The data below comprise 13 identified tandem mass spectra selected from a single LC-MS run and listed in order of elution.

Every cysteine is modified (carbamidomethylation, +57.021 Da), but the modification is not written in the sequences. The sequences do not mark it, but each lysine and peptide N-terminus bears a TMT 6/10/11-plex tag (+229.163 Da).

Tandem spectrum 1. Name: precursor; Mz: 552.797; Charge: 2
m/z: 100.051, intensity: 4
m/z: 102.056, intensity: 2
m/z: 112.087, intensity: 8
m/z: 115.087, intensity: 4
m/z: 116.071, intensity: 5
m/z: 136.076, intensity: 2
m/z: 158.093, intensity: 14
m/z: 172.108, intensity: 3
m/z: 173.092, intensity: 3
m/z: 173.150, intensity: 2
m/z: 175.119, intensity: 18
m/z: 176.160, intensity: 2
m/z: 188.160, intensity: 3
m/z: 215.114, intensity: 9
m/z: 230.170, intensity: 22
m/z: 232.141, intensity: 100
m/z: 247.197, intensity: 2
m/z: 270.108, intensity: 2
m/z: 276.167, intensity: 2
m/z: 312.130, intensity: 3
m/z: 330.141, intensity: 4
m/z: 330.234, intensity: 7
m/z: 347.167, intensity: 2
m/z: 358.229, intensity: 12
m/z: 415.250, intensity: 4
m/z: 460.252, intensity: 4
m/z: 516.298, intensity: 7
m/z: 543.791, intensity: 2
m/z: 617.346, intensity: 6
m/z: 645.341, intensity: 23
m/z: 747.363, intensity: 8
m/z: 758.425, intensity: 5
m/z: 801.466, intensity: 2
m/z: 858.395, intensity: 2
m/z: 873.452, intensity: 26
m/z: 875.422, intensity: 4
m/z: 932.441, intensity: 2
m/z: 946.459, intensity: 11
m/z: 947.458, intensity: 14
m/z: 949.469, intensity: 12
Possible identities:
1) QGTEIDGR - 99%
Mods: only the fixed ones; Matched intensity: 77%; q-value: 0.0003; From protein: Nucleolin (NCL, P19338); Position in protein: 450-457
Peak identities:
  232.141 y(2)
  873.452 b(6)
  645.341 b(4)
  230.170 tag ion
  175.119 y(1)
  158.093 y(1)-NH3
  358.229 b(1)
  215.114 y(2)-NH3
  747.363 y(7)
  112.087 imm(R-NH3)
  330.234 a(1)
  516.298 b(3)
  617.346 a(4)
  758.425 b(5)
  460.252 y(4)
  415.250 b(2)
  330.141 y(3)-NH3
  102.056 imm(E)
  543.791 prec-H2O++
  347.167 y(3)

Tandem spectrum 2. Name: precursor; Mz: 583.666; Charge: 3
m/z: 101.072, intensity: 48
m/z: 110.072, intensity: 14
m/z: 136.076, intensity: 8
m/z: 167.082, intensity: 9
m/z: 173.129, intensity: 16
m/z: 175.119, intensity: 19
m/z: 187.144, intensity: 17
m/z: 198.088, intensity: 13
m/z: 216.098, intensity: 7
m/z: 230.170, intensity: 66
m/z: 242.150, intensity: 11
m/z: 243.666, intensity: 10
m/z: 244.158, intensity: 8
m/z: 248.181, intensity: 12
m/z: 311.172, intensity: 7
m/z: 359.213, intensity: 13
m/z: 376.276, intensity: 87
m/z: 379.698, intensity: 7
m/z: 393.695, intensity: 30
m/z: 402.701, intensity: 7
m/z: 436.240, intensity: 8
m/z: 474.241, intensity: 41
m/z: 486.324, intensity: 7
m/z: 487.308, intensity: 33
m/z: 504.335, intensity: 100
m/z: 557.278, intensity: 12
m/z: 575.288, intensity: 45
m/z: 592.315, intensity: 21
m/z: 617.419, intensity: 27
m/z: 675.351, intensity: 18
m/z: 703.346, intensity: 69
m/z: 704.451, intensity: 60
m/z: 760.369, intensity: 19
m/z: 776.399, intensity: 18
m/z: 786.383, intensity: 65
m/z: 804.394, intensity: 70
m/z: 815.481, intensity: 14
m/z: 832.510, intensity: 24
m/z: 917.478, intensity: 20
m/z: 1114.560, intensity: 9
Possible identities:
1) EDTQTLQSLQK - 99%
Mods: only the fixed ones; Matched intensity: 81%; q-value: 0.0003; From protein: Nestin (NES, P48681); Position in protein: 620-630
Peak identities:
  504.335 y(2)
  376.276 y(1)
  804.394 b(5)
  703.346 b(4)
  230.170 tag ion
  786.383 b(5)-H2O
  704.451 y(4)
  101.072 imm(Q)
  575.288 b(3)
  474.241 b(2)
  487.308 y(2)-NH3
  617.419 y(3)
  832.510 y(5)
  917.478 b(6)
  776.399 a(5)
  675.351 a(4)
  815.481 y(5)-NH3
  198.088 internal-QS-H2O
  359.213 b(1)
  557.278 b(3)-H2O
  242.150 internal-LQ
  1114.560 b(8)-H2O
  244.158 y(2)-NH3++
  216.098 internal-QS
  486.324 y(2)-H2O

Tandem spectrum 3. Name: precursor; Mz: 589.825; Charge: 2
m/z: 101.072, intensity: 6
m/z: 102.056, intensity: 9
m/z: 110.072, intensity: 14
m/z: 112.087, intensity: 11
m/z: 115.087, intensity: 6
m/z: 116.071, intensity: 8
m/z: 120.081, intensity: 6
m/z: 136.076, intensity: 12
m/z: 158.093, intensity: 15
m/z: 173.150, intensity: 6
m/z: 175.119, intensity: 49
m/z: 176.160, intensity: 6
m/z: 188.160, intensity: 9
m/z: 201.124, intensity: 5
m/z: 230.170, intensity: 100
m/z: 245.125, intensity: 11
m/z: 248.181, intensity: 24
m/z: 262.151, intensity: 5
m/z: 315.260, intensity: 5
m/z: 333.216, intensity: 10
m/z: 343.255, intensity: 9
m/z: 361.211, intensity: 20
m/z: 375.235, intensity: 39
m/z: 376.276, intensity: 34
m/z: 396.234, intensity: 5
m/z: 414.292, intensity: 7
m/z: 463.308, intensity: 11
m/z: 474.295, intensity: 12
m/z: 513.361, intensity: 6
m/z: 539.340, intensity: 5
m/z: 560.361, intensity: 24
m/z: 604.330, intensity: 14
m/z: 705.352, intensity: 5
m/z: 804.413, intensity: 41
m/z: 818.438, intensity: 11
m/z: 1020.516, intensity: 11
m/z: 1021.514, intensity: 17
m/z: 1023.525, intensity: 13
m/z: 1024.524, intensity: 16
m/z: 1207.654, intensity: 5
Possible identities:
1) MINTDLSR - 99%
Mods: only the fixed ones; Matched intensity: 53%; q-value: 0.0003; From protein: Large ribosomal subunit protein uL4 (RPL4, P36578); Position in protein: 284-291
Peak identities:
  230.170 tag ion
  175.119 y(1)
  804.413 b(5)
  375.235 y(3)
  361.211 b(1)
  158.093 y(1)-NH3
  474.295 b(2)
  245.125 y(2)-NH3
  112.087 imm(R-NH3)
  818.438 y(7)
  333.216 a(1)
  262.151 y(2)
  705.352 y(6)

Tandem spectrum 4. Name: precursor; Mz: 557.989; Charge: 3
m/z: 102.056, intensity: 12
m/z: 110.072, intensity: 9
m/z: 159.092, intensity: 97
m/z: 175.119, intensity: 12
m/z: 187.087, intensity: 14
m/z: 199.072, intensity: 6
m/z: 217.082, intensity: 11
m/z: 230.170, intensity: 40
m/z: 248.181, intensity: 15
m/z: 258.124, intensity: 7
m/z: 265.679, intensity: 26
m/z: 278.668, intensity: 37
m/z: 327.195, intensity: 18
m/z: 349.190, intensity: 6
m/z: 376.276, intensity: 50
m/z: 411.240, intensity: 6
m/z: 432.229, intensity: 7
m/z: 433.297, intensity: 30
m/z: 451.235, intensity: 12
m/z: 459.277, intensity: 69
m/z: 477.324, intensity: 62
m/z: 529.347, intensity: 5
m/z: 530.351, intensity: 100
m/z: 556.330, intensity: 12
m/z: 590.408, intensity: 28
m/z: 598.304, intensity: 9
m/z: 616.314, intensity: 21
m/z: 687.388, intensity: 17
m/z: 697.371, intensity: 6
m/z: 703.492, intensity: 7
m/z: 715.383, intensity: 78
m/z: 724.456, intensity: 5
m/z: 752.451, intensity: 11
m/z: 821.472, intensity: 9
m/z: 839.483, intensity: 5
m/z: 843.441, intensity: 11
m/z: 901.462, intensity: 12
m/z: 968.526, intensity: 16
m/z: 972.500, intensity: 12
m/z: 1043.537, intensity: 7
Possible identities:
1) DSPSVWAAVPGK - 99%
Mods: only the fixed ones; Matched intensity: 56%; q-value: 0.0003; From protein: Profilin-1 (PFN1, P07737); Position in protein: 27-38
Peak identities:
  530.351 y(3)
  159.092 imm(W)
  715.383 b(5)
  376.276 y(1)
  230.170 tag ion
  433.297 y(2)
  265.679 y(3)++
  616.314 b(4)
  687.388 a(5)
  901.462 b(6)
  972.500 b(7)
  598.304 b(4)-H2O
  258.124 internal-WA
  432.229 b(2)
  1043.537 b(8)
  697.371 b(5)-H2O

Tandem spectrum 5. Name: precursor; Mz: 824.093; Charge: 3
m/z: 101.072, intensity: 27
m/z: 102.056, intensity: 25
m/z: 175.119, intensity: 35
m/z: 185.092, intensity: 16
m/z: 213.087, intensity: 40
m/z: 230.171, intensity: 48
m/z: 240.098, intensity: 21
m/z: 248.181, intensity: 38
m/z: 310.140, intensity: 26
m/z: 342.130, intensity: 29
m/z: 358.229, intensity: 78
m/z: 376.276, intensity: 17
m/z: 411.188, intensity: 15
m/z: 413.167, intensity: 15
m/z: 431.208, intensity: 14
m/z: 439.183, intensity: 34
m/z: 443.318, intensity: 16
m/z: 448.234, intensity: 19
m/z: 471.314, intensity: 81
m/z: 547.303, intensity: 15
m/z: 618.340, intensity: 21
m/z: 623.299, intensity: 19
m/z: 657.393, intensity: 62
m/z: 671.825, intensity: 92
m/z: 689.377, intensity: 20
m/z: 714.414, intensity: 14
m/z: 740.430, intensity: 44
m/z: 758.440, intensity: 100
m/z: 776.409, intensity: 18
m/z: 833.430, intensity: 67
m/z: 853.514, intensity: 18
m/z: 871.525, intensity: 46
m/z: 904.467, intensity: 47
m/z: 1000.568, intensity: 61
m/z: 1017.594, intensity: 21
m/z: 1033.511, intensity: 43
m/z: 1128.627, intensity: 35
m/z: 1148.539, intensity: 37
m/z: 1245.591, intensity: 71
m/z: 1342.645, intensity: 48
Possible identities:
1) QIWTLEQPPDEAGSAAVCLR - 99%
Mods: only the fixed ones; Matched intensity: 92%; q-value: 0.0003; From protein: Fascin (FSCN1, Q16658); Position in protein: 44-63
Peak identities:
  758.440 b(4)
  671.825 y(13)++
  471.314 b(2)
  358.229 b(1)
  1245.591 y(12)
  833.430 y(8)
  657.393 b(3)
  1000.568 b(6)
  230.171 tag ion
  1342.645 y(13)
  904.467 y(9)
  871.525 b(5)
  740.430 b(4)-H2O
  1033.511 y(10)
  213.087 internal-PD
  1148.539 y(11)
  1128.627 b(7)
  175.119 y(1)
  439.183 internal-PPDE
  342.130 internal-PDE
  101.072 imm(Q)
  310.140 internal-PPD
  102.056 imm(E)
  618.340 y(5)
  689.377 y(6)
  623.299 y(12)++
  448.234 y(3)
  776.409 y(7)
  853.514 b(5)-H2O
  185.092 internal-PD-CO
  443.318 a(2)
  413.167 internal-PDEA
  547.303 y(4)
  431.208 y(3)-NH3

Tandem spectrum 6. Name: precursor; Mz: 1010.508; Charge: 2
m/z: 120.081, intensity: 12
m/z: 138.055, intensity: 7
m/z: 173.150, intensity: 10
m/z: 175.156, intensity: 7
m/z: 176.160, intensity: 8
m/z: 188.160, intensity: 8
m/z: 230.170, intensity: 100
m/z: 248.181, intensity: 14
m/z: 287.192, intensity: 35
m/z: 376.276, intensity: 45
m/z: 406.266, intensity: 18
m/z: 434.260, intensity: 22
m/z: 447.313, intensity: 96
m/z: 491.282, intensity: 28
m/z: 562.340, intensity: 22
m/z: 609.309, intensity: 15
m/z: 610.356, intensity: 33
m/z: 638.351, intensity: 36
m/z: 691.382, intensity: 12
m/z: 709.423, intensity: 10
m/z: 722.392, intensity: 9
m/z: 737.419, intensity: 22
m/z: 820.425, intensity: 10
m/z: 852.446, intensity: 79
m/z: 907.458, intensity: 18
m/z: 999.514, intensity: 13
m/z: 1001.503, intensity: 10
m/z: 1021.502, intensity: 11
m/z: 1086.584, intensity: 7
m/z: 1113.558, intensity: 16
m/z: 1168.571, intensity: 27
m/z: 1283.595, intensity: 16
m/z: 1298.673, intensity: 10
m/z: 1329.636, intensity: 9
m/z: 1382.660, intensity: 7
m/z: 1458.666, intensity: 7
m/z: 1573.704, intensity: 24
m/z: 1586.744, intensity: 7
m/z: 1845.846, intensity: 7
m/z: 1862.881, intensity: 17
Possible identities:
1) GFGFVDFNSEEDAK - 99%
Mods: only the fixed ones; Matched intensity: 86%; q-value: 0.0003; From protein: Nucleolin (NCL, P19338); Position in protein: 611-624
Peak identities:
  230.170 tag ion
  447.313 y(2)
  852.446 b(6)
  376.276 y(1)
  638.351 b(4)
  287.192 b(1)
  610.356 a(4)
  491.282 b(3)
  1168.571 y(8)
  1573.704 b(12)
  737.419 b(5)
  434.260 b(2)
  562.340 y(3)
  406.266 a(2)
  907.458 y(6)
  1113.558 b(8)
  1283.595 y(9)
  999.514 b(7)
  691.382 y(4)
  120.081 imm(F)
  1021.502 y(7)
  820.425 y(5)
  1001.503 prec-H2O++
  709.423 a(5)
  1329.636 b(10)
  1586.744 y(12)
  1382.660 y(10)
  1458.666 b(11)

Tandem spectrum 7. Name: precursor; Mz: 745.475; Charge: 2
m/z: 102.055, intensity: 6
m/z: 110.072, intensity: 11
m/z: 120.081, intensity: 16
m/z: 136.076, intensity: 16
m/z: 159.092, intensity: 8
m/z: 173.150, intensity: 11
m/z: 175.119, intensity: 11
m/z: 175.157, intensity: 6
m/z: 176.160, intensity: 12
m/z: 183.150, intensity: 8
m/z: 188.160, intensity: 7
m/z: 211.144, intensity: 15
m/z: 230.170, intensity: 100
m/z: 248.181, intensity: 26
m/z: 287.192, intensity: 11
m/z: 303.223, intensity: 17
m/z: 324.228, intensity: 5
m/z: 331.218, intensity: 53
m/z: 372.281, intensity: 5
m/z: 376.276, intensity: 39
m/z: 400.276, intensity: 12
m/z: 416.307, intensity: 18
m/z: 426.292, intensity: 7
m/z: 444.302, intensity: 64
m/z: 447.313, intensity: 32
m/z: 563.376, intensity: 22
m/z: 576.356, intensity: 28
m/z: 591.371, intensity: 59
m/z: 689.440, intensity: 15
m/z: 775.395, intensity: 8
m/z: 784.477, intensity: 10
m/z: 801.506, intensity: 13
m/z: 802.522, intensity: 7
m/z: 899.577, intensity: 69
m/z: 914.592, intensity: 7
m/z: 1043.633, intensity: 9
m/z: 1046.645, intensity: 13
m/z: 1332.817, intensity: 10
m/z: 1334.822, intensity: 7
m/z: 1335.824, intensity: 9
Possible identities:
1) TLFPLIEAK - 99%
Mods: only the fixed ones; Matched intensity: 77%; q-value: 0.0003; From protein: X-ray repair cross-complementing protein 5 (XRCC5, P13010); Position in protein: 535-543
Peak identities:
  230.170 tag ion
  899.577 y(6)
  444.302 b(2)
  591.371 b(3)
  331.218 b(1)
  376.276 y(1)
  447.313 y(2)
  576.356 y(3)
  563.376 a(3)
  416.307 a(2)
  303.223 a(1)
  120.081 imm(F)
  689.440 y(4)
  211.144 internal-PL
  1046.645 y(7)
  801.506 b(5)
  1043.633 b(7)
  183.150 internal-PL-CO
  426.292 b(2)-H2O
  914.592 b(6)
  802.522 y(5)
  102.055 imm(E)
  324.228 internal-PLI

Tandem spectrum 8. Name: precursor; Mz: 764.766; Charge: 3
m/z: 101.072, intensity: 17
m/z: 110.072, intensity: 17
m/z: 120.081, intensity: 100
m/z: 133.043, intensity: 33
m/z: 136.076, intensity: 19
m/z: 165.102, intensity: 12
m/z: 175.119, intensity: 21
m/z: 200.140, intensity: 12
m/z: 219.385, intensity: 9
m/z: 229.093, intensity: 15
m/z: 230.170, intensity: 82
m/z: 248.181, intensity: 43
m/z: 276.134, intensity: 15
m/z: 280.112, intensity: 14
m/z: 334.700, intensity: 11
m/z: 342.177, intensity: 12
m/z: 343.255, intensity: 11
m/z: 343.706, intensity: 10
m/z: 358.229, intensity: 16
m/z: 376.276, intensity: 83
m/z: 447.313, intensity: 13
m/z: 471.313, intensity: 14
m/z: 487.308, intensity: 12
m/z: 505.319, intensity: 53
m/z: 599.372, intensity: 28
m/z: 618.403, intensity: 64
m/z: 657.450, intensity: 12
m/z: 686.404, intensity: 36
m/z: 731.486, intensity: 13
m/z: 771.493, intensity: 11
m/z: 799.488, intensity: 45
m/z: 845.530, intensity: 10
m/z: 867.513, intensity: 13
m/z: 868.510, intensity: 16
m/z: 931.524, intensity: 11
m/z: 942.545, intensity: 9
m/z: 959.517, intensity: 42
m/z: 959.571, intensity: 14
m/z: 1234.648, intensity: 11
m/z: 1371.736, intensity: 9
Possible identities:
1) QIQSLCFQVNNLLEK - 99%
Mods: only the fixed ones; Matched intensity: 76%; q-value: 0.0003; From protein: COP9 signalosome complex subunit 4 (COPS4, Q9BT78); Position in protein: 373-387
Peak identities:
  120.081 imm(F)
  376.276 y(1)
  230.170 tag ion
  618.403 y(3)
  505.319 y(2)
  799.488 b(5)
  959.517 b(6)
  686.404 b(4)
  133.043 imm(C(cam))
  599.372 b(3)
  101.072 imm(Q)
  358.229 b(1)
  276.134 internal-FQ
  229.093 internal-NN
  471.313 b(2)
  959.571 y(6)
  731.486 y(4)
  342.177 internal-QVN
  487.308 y(2)-H2O
  931.524 a(6)
  1234.648 b(8)
  771.493 a(5)
  845.530 y(5)
  942.545 y(6)-NH3

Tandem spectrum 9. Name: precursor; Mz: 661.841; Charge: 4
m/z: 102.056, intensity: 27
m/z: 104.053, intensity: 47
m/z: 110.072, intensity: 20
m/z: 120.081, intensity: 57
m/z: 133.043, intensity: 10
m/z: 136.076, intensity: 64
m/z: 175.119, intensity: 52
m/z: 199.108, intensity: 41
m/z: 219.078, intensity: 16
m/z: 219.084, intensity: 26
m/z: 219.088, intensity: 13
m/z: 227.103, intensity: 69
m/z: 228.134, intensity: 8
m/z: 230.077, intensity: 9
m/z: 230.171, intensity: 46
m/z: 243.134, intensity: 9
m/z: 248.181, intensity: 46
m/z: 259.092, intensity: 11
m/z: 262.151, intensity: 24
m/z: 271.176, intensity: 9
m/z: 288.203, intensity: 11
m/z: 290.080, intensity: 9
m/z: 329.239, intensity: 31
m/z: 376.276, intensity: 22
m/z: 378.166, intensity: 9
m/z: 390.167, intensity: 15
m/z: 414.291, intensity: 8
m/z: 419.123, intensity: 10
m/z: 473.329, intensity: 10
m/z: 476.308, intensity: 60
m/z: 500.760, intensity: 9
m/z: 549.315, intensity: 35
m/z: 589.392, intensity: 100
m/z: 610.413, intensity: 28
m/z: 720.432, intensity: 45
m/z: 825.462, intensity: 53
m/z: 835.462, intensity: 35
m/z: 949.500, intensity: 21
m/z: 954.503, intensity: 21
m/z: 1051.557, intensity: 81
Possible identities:
1) VFIMDNCEELIPEYLNFIR - 99%
Mods: only the fixed ones; Matched intensity: 81%; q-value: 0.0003; From protein: Heat shock protein HSP 90-alpha (HSP90AA1, P07900); Position in protein: 368-386
Peak identities:
  589.392 b(3)
  1051.557 y(8)
  227.103 internal-PE
  136.076 imm(Y)
  476.308 b(2)
  120.081 imm(F)
  825.462 y(6)
  175.119 y(1)
  104.053 imm(M)
  230.171 tag ion
  720.432 b(4)
  199.108 internal-PE-CO
  835.462 b(5)
  549.315 y(4)
  329.239 b(1)
  102.056 imm(E)
  949.500 b(6)
  954.503 y(7)
  390.167 internal-PEY
  259.092 internal-EE
  288.203 y(2)
  419.123 internal-CEE
  133.043 imm(C(cam))
  290.080 internal-CE
  230.077 internal-DN
  271.176 y(2)-NH3
  243.134 internal-EL
  228.134 internal-LN

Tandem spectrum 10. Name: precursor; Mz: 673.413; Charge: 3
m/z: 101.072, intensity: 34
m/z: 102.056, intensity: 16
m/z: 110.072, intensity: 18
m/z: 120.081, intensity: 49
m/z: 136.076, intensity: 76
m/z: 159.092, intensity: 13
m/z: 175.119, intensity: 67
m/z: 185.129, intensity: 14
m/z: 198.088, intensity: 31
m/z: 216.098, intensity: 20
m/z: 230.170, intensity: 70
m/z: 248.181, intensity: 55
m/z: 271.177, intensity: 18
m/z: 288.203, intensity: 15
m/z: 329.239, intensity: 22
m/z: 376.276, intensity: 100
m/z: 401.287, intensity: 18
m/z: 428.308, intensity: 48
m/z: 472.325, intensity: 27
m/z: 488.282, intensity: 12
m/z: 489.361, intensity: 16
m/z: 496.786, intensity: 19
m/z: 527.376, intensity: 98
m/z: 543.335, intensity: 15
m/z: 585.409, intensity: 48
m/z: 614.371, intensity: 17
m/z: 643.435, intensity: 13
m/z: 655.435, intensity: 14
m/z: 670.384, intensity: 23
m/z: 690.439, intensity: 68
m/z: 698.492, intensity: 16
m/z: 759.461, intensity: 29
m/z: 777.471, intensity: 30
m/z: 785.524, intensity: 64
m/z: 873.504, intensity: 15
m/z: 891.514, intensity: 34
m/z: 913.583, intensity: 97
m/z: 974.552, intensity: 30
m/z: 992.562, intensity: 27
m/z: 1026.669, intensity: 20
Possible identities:
1) VVVYSNTIQSIIAIIR - 99%
Mods: only the fixed ones; Matched intensity: 73%; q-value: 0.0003; From protein: Guanine nucleotide-binding protein G(i) subunit alpha-3 (GNAI3, P08754); Position in protein: 71-86
Peak identities:
  527.376 b(3)
  913.583 y(8)
  136.076 imm(Y)
  230.170 tag ion
  690.439 b(4)
  175.119 y(1)
  785.524 y(7)
  428.308 b(2)
  585.409 y(5)
  101.072 imm(Q)
  891.514 b(6)
  198.088 internal-NT-H2O
  777.471 b(5)
  974.552 b(7)-H2O
  759.461 b(5)-H2O
  472.325 y(4)
  992.562 b(7)
  329.239 b(1)
  1026.669 y(9)
  216.098 internal-NT
  401.287 y(3)
  271.177 y(2)-NH3
  698.492 y(6)
  288.203 y(2)
  873.504 b(6)-H2O
  185.129 internal-IA

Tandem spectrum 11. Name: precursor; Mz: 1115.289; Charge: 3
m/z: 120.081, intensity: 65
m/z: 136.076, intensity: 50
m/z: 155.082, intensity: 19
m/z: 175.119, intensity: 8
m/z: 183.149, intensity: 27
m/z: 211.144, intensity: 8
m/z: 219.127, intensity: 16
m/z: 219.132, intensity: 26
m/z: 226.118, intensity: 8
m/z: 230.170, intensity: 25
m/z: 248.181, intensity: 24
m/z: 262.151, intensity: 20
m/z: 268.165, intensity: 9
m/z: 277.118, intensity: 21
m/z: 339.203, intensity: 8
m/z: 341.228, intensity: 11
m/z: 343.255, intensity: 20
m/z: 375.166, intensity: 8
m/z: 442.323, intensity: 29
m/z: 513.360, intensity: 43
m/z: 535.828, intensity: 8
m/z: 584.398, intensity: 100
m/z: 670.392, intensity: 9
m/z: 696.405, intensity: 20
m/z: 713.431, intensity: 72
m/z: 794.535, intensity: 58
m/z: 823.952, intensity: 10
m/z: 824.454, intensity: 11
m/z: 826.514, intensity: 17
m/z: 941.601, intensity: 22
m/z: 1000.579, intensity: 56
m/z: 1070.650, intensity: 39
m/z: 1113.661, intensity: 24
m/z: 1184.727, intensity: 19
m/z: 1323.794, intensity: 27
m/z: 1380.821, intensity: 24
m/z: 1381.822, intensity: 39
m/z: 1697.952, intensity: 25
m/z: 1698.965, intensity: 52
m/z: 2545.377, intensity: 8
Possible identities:
1) LVAAPLFELYDNAPGYGPIISSLPQLLSR - 99%
Mods: only the fixed ones; Matched intensity: 82%; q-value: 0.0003; From protein: Cleavage and polyadenylation specificity factor subunit 5 (NUDT21, O43809); Position in protein: 193-221
Peak identities:
  584.398 b(4)
  713.431 y(6)
  120.081 imm(F)
  794.535 b(6)
  1000.579 y(9)
  136.076 imm(Y)
  513.360 b(3)
  1070.650 b(8)
  1381.822 y(13) M+1
  442.323 b(2)
  183.149 internal-PL-CO
  1323.794 y(12)
  1697.952 y(16)
  230.170 tag ion
  1380.821 y(13)
  1113.661 y(10)
  941.601 b(7)
  277.118 internal-FE
  262.151 y(2)
  343.255 b(1)
  696.405 y(6)-NH3
  155.082 internal-PG
  826.514 y(7)
  268.165 internal-GPI
  175.119 y(1)
  339.203 internal-LPQ
  375.166 internal-PGYG
  226.118 internal-PQ
  211.144 internal-PL

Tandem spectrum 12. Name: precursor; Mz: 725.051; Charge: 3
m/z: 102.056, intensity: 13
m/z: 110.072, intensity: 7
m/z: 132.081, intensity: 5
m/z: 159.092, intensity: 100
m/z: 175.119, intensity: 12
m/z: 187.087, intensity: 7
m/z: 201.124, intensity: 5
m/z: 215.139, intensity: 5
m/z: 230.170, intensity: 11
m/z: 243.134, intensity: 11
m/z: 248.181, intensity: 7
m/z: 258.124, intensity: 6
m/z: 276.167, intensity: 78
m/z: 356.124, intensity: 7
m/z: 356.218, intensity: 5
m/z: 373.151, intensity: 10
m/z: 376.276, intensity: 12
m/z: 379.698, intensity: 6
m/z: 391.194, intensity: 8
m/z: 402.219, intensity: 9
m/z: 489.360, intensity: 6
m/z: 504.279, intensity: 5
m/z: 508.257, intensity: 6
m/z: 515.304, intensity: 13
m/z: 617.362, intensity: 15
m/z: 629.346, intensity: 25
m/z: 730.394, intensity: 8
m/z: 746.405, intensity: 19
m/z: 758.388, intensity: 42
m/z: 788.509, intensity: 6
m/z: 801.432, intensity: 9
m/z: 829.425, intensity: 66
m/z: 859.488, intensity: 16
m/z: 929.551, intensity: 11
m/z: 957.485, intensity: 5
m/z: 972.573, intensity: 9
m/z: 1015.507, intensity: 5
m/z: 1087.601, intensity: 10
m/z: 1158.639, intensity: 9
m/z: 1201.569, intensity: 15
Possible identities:
1) DGLNEAWADLLELIDTR - 99%
Mods: only the fixed ones; Matched intensity: 86%; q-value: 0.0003; From protein: Spectrin beta chain, non-erythrocytic 1 (SPTBN1, Q01082); Position in protein: 1781-1797
Peak identities:
  159.092 imm(W)
  276.167 y(2)
  829.425 b(6)
  758.388 b(5)
  629.346 b(4)
  746.405 y(6)
  859.488 y(7)
  1201.569 b(9)
  617.362 y(5)
  515.304 b(3)
  102.056 imm(E)
  175.119 y(1)
  230.170 tag ion
  243.134 internal-LE
  1087.601 y(9)
  373.151 internal-WAD
  801.432 a(6)
  402.219 b(2)
  972.573 y(8)
  1158.639 y(10)
  730.394 a(5)
  391.194 y(3)
  258.124 internal-AW
  504.279 y(4)
  1015.507 b(7)
  356.218 internal-LLE
  215.139 internal-LE-CO

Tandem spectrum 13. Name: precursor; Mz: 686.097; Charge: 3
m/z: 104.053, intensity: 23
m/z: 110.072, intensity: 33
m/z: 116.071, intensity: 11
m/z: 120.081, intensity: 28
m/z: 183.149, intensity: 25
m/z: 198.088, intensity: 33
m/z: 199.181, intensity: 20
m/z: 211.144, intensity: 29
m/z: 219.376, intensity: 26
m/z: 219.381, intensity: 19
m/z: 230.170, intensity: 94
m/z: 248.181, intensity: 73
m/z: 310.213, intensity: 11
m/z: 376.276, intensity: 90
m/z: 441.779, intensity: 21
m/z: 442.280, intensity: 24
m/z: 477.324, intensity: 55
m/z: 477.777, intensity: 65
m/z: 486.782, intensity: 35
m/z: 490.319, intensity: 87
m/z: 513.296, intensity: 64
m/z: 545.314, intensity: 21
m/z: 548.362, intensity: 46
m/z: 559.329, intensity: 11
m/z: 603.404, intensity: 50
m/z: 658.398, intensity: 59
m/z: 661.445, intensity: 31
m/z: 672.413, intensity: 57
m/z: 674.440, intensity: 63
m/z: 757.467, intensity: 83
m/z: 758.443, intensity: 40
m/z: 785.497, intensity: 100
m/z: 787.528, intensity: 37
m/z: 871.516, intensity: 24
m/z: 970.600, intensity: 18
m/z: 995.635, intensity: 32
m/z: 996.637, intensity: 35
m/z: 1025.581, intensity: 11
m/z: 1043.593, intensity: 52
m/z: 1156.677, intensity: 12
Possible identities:
1) LSDLVNTAILIALNK - 99%
Mods: only the fixed ones; Matched intensity: 41%; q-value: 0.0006; From protein: Nuclear pore complex protein Nup133 (NUP133, Q8WUM0); Position in protein: 660-674
Peak identities:
  230.170 tag ion
  376.276 y(1)
  490.319 y(2)
  757.467 b(5)
  674.440 y(4)
  658.398 b(4)
  1043.593 b(8)
  603.404 y(3)
  787.528 y(5)
  871.516 b(6)
  545.314 b(3)
  1156.677 b(9)
  1025.581 b(8)-H2O

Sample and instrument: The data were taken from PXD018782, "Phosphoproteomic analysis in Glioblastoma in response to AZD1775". In terms of species, the sample is from Homo sapiens. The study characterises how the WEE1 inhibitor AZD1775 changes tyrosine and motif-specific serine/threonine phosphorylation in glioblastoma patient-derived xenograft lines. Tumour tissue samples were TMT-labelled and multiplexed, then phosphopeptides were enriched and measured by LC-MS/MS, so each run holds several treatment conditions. Enzymatic digestion was performed using trypsin. Which fragmentation method? HCD.